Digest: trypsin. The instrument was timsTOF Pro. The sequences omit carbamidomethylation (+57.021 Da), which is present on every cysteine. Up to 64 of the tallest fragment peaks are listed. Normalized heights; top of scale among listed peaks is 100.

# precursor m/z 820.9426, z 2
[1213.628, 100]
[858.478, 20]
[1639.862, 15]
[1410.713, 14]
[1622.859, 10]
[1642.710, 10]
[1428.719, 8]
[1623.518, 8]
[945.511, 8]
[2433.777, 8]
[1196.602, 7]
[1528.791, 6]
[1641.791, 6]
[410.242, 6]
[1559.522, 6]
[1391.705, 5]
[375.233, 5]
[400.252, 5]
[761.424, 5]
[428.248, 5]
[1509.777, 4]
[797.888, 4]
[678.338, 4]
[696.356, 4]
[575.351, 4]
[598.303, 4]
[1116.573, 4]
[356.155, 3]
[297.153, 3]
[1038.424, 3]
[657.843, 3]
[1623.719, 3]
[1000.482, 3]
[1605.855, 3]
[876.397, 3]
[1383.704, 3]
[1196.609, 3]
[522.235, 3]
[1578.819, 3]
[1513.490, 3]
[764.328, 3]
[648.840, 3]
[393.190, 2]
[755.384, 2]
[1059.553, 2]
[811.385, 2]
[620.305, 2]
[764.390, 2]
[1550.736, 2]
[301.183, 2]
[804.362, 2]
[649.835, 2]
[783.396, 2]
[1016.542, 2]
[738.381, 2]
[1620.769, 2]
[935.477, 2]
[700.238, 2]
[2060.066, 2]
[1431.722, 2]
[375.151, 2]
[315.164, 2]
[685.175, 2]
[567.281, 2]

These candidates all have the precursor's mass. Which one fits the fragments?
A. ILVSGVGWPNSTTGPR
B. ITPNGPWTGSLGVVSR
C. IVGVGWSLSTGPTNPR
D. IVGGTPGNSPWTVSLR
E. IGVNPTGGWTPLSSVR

The answer is D.

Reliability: 0.99
Ions assigned:
y11 1213.628
y7 858.478
y14-H2O 1410.713
y14 1428.719
y8 945.511
b5-H2O 410.242
y3 375.233
a5 400.252
y6 761.424
b5 428.248
y15-H2O 1509.777
b8 696.356
y5 575.351
y10 1116.573
PGNS internal 356.155
y12^2 657.843
y11-NH3 1196.609
y12-H2O^2 648.840
y15-H2O^2 755.384
y9 1059.553
y15^2 764.390
b9 783.396
VGGT internal 315.164